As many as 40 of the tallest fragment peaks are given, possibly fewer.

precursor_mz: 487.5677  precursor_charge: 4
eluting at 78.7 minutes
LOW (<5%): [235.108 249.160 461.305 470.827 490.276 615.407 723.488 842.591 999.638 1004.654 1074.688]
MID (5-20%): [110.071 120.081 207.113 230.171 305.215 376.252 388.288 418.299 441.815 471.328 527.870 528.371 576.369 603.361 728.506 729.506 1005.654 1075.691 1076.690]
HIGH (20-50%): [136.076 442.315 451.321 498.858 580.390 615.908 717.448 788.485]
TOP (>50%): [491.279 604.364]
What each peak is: [(604.36, "b3"), (491.28, "b2"), (442.32, "y2^2+"), (615.91, "y5^2+"), (136.08, "imm Y"), (498.86, "y3^2+"), (580.39, "y4^2+"), (451.32, "y1"), (788.49, "b5"), (717.45, "b4"), (305.22, "whole tag"), (576.37, "a3"), (207.11, "internal-AY-28"), (376.25, "b1"), (235.11, "internal-AY")]
Leading candidate: [TMTpro]-ADLIAYLK[TMTpro]K[TMTpro] (prob. 0.99)
Mods: a TMTpro tag on the N-terminus, a TMTpro tag on K8 and a TMTpro tag on K9 | Formula: C73[13C]21H158N14[15N]6O22 | Calculated monoisotopic mass: 1946.2386 Da | Precursor error: +1.6 ppm | Backbone bonds with an ion: 8 of 8 | Source protein: Cytochrome c, somatic (Cycs, P62897) | Residues: 93-101 | Observed mass: 1946.242 Da | Stretches of unproven order: none

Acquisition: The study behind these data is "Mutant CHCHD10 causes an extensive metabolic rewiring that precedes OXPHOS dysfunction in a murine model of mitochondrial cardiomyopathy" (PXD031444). In terms of species, the sample is from Mus musculus. Sample details: material: heart. Enzyme: trypsin. Instrument = Orbitrap Fusion Lumos; fragmentation = HCD.